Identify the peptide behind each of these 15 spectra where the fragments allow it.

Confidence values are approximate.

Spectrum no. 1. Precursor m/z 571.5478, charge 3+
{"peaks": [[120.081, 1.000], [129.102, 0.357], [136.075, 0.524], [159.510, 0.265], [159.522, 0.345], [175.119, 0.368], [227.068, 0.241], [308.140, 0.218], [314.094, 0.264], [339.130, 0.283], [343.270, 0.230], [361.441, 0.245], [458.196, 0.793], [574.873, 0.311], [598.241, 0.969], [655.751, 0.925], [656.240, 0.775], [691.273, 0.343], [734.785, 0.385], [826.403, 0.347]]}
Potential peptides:
* EDSADEDRC(+57.02)EDSER - high, 90%
Explained intensity: 38%
Protein: Complement component C7 (C7, P10643)
Observed mass: 1711.622 Da
Residues the ladder does not order: E1-D2, E6-E13
Fragment matches: 175.12 [y1]; 227.07 [b2-H2O]; 314.09 [b3-H2O]; 598.24 [y9(2+)]; 655.75 [y10(2+)]; 691.27 [y11(2+)]; 734.79 [y12(2+)]

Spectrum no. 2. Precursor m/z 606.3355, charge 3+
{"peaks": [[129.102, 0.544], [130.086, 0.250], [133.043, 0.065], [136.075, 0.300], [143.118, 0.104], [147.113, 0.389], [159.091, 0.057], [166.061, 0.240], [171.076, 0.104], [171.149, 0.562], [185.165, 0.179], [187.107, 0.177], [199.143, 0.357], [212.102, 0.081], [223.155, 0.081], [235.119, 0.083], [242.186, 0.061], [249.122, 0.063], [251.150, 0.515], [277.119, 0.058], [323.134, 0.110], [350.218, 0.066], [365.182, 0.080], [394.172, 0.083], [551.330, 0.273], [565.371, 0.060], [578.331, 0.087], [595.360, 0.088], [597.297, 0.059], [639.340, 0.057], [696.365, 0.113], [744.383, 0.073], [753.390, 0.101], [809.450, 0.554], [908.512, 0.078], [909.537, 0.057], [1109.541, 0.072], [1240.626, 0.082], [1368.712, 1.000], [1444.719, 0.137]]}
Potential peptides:
* VVLHPNYSQVDIGLIK plus a sodium ion in place of a proton (+21.982 Da), site not determined - low, 40%
Observed mass: 1815.985 Da
Fragment matches: 129.10 [y1-H2O]; 130.09 [y1-NH3]; 136.08 [immonium Y]; 147.11 [y1]; 171.15 [a2]; 199.14 [b2]; 212.10 [int PN]; 223.16 [int LH-CO]; 235.12 [int HP]; 242.19 [y2-H2O]; 251.15 [int LH]; 350.22 [int VLH]; 744.38 [y13-H2O(2+)]; 753.39 [y13(2+)]; 1368.71 [y12]; 1444.72 [b13]

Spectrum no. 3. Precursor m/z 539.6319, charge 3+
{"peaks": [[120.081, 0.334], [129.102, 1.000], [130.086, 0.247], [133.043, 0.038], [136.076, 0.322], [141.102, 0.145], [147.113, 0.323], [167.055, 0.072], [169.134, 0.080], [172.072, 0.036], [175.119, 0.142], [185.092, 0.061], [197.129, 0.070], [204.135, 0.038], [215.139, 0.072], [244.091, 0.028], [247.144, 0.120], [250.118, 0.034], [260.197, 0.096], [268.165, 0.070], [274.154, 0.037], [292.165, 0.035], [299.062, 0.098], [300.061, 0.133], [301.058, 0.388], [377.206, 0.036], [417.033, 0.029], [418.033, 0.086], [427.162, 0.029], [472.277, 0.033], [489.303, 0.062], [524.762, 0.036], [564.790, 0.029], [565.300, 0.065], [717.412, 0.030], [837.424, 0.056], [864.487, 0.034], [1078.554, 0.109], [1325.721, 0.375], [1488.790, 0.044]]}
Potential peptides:
* KYPVAH(+57.02)FIDQTLK - moderate, 75%
Observed mass: 1615.874 Da
Fragment matches: 120.08 [immonium F]; 129.10 [y1-H2O]; 130.09 [y1-NH3]; 136.08 [immonium Y]; 147.11 [y1]; 169.13 [int PV-CO]; 197.13 [int PV]; 215.14 [int TL]; 244.09 [int DQ]; 260.20 [y2]; 268.17 [int PVA]; 274.15 [b2-H2O]; 292.17 [b2]; 377.21 [b6(2+)]; 472.28 [y4-NH3]; 489.30 [y4]; 564.79 [b9(2+)]; 565.30 [y9(2+)]; 717.41 [y6]; 864.49 [y7]; 1325.72 [y11]; 1488.79 [y12]

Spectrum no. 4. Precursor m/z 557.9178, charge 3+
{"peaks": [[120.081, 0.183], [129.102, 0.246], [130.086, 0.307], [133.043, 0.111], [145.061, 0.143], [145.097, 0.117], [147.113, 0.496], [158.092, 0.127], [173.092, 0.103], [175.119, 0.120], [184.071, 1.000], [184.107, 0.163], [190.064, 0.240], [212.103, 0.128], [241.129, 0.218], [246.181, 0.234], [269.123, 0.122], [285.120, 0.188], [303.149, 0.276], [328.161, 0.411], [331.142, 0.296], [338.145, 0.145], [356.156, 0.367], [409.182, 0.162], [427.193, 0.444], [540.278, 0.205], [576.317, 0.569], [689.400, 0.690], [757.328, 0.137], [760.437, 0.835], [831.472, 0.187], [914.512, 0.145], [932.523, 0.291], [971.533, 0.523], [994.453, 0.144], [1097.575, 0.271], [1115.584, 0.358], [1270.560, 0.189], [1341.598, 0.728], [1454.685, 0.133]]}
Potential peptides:
* (+57.02)-C(+57.02)LAFEC(+57.02)PENYRR - very low, 35%
Observed mass: 1670.732 Da
Fragment matches: 120.08 [immonium F]; 133.04 [immonium C(cam)]; 158.09 [y1-NH3]; 175.12 [y1]; 190.06 [a1]; 303.15 [a2]; 331.14 [b2]; 994.45 [y7]; 1270.56 [y9]; 1341.60 [y10]; 1454.69 [y11]

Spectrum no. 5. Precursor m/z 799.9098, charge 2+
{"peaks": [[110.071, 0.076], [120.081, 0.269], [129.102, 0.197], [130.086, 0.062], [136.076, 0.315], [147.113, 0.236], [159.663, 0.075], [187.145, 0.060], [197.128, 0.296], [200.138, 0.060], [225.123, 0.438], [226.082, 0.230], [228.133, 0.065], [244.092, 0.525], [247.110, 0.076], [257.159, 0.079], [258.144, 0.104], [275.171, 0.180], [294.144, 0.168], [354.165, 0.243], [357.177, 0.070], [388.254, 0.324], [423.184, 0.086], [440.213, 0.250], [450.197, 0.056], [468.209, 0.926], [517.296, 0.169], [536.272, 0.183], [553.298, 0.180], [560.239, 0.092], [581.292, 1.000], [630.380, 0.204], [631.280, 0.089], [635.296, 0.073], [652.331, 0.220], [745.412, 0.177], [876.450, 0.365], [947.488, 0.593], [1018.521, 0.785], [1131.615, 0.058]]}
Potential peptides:
* (-18.01)-ELENLAAMDLELQK - moderate, 75%
Observed mass: 1597.805 Da
Fragment matches: 129.10 [y1-H2O]; 130.09 [y1-NH3]; 147.11 [y1]; 197.13 [a2]; 200.14 [int NL-CO]; 225.12 [b2]; 226.08 [int EN-H2O]; 228.13 [int NL]; 244.09 [int EN]; 257.16 [y2-H2O]; 258.14 [y2-NH3]; 275.17 [y2]; 354.17 [b3]; 357.18 [int LEN]; 388.25 [y3]; 440.21 [a4]; 450.20 [b4-H2O]; 468.21 [b4]; 517.30 [y4]; 553.30 [a5]; 581.29 [b5]; 630.38 [y5]; 635.30 [b6-NH3]; 652.33 [b6]; 745.41 [y6]; 876.45 [y7]; 947.49 [y8]; 1018.52 [y9]; 1131.62 [y10]

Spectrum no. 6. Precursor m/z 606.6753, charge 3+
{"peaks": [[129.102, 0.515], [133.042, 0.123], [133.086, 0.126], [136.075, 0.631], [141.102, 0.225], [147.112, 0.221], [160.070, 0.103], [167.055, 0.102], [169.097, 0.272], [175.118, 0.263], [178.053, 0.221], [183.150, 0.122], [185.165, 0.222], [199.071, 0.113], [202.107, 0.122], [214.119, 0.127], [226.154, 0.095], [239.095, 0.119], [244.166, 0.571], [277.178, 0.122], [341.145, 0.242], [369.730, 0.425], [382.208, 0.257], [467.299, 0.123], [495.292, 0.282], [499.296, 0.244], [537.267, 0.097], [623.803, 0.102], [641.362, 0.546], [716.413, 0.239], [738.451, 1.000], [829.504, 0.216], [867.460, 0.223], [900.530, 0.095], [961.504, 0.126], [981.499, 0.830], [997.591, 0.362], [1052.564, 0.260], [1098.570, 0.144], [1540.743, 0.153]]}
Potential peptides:
* IREELPENVPIGNIPK - high, 90%
Explained intensity: 51%
Protein: Protocadherin-9 (PCDH9, Q9HC56)
Observed mass: 1817.004 Da
Residues the ladder does not order: I1-L5, P6-E7, P10-I14
Fragment matches: 129.10 [y1-H2O]; 147.11 [y1]; 226.15 [y2-H2O]; 244.17 [y2]; 341.15 [int PEN]; 369.73 [y7(2+)]; 382.21 [b3-NH3]; 495.29 [int PIGNI]; 537.27 [int PENVP]; 641.36 [b5]; 738.45 [y7]; 867.46 [b7]; 981.50 [b8]

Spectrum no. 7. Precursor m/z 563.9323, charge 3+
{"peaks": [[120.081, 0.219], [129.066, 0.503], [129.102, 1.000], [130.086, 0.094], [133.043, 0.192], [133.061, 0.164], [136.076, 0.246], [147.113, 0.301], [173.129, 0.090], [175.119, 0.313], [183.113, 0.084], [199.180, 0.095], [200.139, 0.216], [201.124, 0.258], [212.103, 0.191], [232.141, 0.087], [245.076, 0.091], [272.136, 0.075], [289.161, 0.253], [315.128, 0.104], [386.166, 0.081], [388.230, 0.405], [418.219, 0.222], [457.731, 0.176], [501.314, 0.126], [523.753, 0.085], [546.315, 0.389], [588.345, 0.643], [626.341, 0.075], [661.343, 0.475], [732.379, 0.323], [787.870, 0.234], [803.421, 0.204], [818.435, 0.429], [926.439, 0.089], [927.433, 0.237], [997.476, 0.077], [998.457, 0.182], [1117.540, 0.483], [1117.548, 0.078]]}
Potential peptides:
* GAEDSLADQAAN(+0.98)KWGR - very high, 99%
Explained intensity: 36%
Protein: Serum amyloid A-2 protein (SAA2, P0DJI9)
Observed mass: 1688.775 Da
Residues the ladder does not order: G1-A2, E3-L6, D8-Q9
Fragment matches: 129.07 [b2]; 175.12 [y1]; 232.14 [y2]; 315.13 [int ADQ]; 386.17 [int ADQA]; 418.22 [y3]; 457.73 [y8-NH3(2+)]; 523.75 [y9(2+)]; 546.32 [y4]; 661.34 [y5]; 732.38 [y6]; 803.42 [y7]; 1117.54 [y10]

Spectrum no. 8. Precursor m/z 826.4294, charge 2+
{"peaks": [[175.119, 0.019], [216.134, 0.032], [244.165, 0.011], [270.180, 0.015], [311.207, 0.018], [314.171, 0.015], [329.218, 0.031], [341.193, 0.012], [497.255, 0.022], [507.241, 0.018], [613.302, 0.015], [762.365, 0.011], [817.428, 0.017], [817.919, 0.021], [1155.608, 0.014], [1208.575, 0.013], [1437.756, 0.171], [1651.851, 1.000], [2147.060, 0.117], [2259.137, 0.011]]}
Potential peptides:
* VDVIPVNLPGEHGQR plus a sodium ion in place of a proton (+21.982 Da), site not determined - low, 40%
Observed mass: 1650.844 Da
Fragment matches: 175.12 [y1]; 314.17 [b3]; 497.26 [y4]; 613.30 [y11(2+)]; 817.43 [precursor-H2O(2+)]; 817.92 [precursor-NH3(2+)]; 1155.61 [b11]; 1208.58 [y11-NH3]; 1437.76 [y13]; 1651.85 [precursor]

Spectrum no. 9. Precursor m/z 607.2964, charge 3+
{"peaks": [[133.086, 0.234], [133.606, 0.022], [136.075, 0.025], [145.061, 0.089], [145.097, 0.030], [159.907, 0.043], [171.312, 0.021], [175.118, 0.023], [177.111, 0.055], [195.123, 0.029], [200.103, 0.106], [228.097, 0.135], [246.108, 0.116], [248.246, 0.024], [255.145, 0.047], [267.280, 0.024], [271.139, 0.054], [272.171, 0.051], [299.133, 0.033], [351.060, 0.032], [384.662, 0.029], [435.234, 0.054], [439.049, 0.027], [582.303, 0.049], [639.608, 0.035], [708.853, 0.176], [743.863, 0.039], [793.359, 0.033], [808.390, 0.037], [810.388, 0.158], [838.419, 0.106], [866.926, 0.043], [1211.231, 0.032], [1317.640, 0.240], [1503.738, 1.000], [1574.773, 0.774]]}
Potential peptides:
* SGTKKSDFHSQM(+31.99)AVHK - very low, 30%
Observed mass: 1818.867 Da
Fragment matches: 145.06 [b2]; 228.10 [b3-H2O]; 246.11 [b3]; 838.42 [y14(2+)]; 866.93 [y15(2+)]; 1574.77 [y13]

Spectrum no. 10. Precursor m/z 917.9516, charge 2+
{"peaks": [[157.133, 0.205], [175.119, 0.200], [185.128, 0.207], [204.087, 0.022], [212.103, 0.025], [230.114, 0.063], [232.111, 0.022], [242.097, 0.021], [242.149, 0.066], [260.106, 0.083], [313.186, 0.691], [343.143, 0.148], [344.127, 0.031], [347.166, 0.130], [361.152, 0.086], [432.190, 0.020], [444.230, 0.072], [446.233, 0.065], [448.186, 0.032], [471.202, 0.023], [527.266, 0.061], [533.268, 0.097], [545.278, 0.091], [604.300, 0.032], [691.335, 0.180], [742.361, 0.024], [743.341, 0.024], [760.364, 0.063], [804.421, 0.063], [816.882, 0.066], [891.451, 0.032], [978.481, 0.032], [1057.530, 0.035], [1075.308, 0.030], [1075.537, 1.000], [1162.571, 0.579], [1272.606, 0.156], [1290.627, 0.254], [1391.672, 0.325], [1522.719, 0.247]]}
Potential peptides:
* AIQMTQSPSSLSASVGDR - very high, 99%
Explained intensity: 97%
Protein: Immunoglobulin kappa variable 1-6 (IGKV1-6, A0A0C4DH72)
Observed mass: 1833.889 Da
Residues the ladder does not order: A1-I2, G16-D17
Fragment matches: 157.13 [a2]; 175.12 [y1]; 185.13 [b2]; 212.10 [int TQ-H2O]; 230.11 [int TQ]; 232.11 [int QM-CO]; 242.15 [int IQ]; 260.11 [int QM]; 313.19 [b3]; 343.14 [int QMT-H2O]; 347.17 [y3]; 361.15 [int QMT]; 444.23 [b4]; 446.23 [y4]; 448.19 [int MTQS]; 527.27 [b5-H2O]; 533.27 [y5]; 545.28 [b5]; 604.30 [y6]; 691.34 [y7]; 742.36 [b7-H2O]; 743.34 [b7-NH3]; 760.36 [b7]; 804.42 [y8]; 816.88 [y16-H2O(2+)]; 891.45 [y9]; 978.48 [y10]; 1057.53 [y11-H2O]; 1075.54 [y11]; 1162.57 [y12]; 1272.61 [y13-H2O]; 1290.63 [y13]; 1391.67 [y14]; 1522.72 [y15]

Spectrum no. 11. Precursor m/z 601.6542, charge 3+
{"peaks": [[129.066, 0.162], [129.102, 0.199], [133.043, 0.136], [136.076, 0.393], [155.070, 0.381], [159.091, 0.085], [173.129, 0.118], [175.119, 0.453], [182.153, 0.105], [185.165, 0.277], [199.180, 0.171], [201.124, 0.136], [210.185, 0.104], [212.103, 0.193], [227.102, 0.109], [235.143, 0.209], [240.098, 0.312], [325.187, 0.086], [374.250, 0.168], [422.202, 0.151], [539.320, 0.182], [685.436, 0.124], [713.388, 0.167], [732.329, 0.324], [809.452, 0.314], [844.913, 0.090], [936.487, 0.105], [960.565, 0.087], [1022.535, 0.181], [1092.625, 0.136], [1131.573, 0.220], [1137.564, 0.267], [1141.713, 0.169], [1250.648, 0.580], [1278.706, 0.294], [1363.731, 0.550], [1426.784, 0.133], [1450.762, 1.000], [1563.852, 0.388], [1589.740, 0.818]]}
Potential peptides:
* (-18.01)-EQLSLLDRFTEDAKR - moderate, 65%
Observed mass: 1801.941 Da
Fragment matches: 173.13 [int LS-CO]; 175.12 [y1]; 201.12 [int LS]; 212.10 [a2]; 240.10 [b2]; 325.19 [a3]; 374.25 [y3]; 422.20 [b4-H2O]; 1022.54 [y8]; 1137.56 [y9]; 1250.65 [y10]; 1363.73 [y11]; 1450.76 [y12]; 1563.85 [y13]

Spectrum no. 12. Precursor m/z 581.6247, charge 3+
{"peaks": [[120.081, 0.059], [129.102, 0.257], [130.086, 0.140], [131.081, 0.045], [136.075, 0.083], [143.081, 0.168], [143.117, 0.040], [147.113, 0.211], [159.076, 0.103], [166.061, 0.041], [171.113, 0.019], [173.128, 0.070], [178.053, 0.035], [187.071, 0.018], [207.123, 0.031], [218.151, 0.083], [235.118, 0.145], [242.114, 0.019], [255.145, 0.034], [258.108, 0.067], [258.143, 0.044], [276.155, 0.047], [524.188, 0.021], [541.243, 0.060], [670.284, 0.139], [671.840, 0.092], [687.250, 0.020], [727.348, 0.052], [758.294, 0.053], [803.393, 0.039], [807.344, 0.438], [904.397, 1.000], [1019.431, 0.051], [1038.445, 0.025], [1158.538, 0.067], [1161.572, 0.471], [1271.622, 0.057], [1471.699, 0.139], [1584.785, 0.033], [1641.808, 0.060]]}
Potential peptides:
* TGLEAISNH(+57.02)KETEEK - very low, 35%
* TGLEAISNHK(+57.02)ETEEK - very low, 15%
* TGLEAISNHKE(+57.02)TEEK - very low, 10%
* TGLEAISNHKETE(+57.02)EK - very low, 10%
Observed mass: 1741.852 Da
Fragment matches, assuming the first: 129.10 [y1-H2O]; 130.09 [y1-NH3]; 131.08 [a2]; 147.11 [y1]; 159.08 [b2]; 258.14 [y2-H2O]; 276.16 [y2]; 671.84 [y11(2+)]; 727.35 [y12-H2O(2+)]; 1158.54 [y9]; 1271.62 [y10]; 1471.70 [y12]; 1584.79 [y13]; 1641.81 [y14]

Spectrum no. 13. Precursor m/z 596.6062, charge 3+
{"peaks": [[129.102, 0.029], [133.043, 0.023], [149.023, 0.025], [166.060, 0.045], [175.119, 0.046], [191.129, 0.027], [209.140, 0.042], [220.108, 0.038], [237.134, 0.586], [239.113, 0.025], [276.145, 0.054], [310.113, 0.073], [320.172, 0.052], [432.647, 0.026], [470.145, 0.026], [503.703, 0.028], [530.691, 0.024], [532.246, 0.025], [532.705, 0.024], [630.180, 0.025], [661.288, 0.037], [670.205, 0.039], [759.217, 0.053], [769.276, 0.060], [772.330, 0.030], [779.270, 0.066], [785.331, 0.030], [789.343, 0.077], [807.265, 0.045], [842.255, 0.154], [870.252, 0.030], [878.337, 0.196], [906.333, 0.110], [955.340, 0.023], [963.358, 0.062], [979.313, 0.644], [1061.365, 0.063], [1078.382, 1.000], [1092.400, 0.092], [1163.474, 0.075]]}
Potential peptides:
* SPLDEENLTQENQDR - high, 90%
Explained intensity: 5%
Protein: Alpha-1-antichymotrypsin (SERPINA3, P01011)
Observed mass: 1786.797 Da
Residues the ladder does not order: S1-N7, L8-T9, N12-D14
Fragment matches: 175.12 [y1]; 532.25 [y4]; 661.29 [y5]; 785.33 [b7]; 789.34 [y6]

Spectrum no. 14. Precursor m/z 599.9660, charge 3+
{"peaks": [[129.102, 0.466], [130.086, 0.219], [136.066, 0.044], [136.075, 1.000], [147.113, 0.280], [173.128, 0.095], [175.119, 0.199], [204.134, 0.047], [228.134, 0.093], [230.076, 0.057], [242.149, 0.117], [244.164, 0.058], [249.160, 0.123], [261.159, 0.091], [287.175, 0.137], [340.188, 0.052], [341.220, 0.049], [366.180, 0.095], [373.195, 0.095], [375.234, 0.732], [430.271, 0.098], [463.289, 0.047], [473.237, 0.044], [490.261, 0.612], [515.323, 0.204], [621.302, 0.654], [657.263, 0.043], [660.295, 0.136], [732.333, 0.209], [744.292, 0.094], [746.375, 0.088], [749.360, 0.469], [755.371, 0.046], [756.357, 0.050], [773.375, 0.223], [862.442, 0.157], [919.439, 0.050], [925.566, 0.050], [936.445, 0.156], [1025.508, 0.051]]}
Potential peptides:
* DNSKNTLYLQMS(+27.99)SLR - moderate, 80%
* DNSKNTLYLQMSS(+27.99)LR - very low, 10%
Protein: Immunoglobulin heavy variable 3-64D (IGHV3-64D, A0A0J9YX35)
Observed mass: 1796.876 Da
Fragment matches, assuming the first: 136.08 [immonium Y]; 175.12 [y1]; 230.08 [b2]; 242.15 [int LQ]; 366.18 [y6-H2O(2+)]; 375.23 [y3]; 473.24 [y4-NH3]; 490.26 [y4]; 621.30 [y5]; 660.30 [b6]; 732.33 [y6-NH3]; 749.36 [y6]; 755.37 [b7-H2O]; 756.36 [b7-NH3]; 773.38 [b7]; 862.44 [y7]; 936.45 [b8]; 1025.51 [y8]

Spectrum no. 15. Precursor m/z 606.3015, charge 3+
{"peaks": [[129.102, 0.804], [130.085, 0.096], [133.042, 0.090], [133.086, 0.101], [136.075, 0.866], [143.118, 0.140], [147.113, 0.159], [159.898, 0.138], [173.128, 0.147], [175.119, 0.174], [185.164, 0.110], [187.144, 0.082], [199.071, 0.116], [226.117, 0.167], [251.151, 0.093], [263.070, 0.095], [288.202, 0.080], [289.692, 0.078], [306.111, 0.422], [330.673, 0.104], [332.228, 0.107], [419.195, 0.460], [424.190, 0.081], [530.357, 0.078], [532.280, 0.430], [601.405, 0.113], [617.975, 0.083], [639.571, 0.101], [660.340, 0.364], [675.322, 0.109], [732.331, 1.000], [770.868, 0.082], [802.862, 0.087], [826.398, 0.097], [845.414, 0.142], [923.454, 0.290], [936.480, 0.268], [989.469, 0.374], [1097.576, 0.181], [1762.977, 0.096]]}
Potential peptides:
* (+57.02)-TM(+15.99)LLQPAGSLGSYSYR - high, 90%
Explained intensity: 51%
Protein: Prostaglandin-H2 D-isomerase (PTGDS, P41222)
Observed mass: 1815.883 Da
Residues the ladder does not order: T1-M2, P6-A7, G8-S9, G11-Y15
Fragment matches: 136.08 [immonium Y]; 175.12 [y1]; 226.12 [int QP]; 306.11 [b2]; 419.20 [b3]; 532.28 [b4]; 660.34 [b5]; 732.33 [y6]; 845.41 [y7]; 989.47 [y9]

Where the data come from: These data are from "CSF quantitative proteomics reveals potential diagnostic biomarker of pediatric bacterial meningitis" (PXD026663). Species: Homo sapiens. Proteolysis: trypsin. Note that the instrument was Q Exactive. The software merged each recognised isotope cluster into one peak at charge 1.